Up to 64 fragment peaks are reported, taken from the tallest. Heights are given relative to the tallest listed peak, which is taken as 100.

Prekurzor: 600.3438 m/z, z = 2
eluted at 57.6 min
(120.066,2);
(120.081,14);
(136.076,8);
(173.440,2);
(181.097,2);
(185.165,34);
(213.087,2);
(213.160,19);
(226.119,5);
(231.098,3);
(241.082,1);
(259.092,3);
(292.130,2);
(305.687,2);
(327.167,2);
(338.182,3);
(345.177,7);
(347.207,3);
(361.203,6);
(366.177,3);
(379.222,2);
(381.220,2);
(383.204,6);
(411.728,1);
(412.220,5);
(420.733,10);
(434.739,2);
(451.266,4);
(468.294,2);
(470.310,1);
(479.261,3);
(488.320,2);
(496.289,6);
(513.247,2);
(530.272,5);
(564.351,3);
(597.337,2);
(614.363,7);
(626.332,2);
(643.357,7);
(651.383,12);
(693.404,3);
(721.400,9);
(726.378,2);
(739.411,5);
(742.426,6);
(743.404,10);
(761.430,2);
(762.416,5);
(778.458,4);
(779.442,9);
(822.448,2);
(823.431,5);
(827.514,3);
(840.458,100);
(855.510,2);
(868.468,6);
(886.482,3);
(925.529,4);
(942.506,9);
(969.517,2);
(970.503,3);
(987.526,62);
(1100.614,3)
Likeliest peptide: VIFPERIPQT (prob. 99%)
Modifications: none
Chemical formula: C56H90N14O15
Bonds covered: 8 of 9
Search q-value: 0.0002
Organism: Homo sapiens
Residues the ladder does not order: P8-Q9
Fragment ions:
- y1, 120.066
- y3, 345.177
- y5, 614.363
- y6, 743.404
- y7, 840.458
- y7^2, 420.733
- y8, 987.526
- y9, 1100.614
- b2, 213.160
- b6, 742.426
- b7, 855.510
- y2-17, 231.098
- y3-18, 327.167
- y5-17, 597.337
- y6-17, 726.378
- y7-18, 822.448
- y7-17, 823.431
- y7-18^2, 411.728
- y7-17^2, 412.220
- y8-18, 969.517
- y8-17, 970.503
- a2, 185.165
- a7, 827.514
- internal PQ, 226.119
- internal PER, 383.204
- internal PERI, 496.289
- internal FPER, 530.272
- internal PERIPQ, 721.400
- imm F, 120.081
Likely also present: EEYQSLIRY [z=2] - b2 259.092, y2 338.182, y3 451.266, y4 564.351, y5 651.383, y6 779.442, y7 942.506

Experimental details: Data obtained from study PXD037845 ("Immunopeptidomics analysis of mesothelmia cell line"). Taxon: Homo sapiens. Measurement was carried out with no protease digestion. Tandem mass spectra were obtained on Orbitrap Fusion.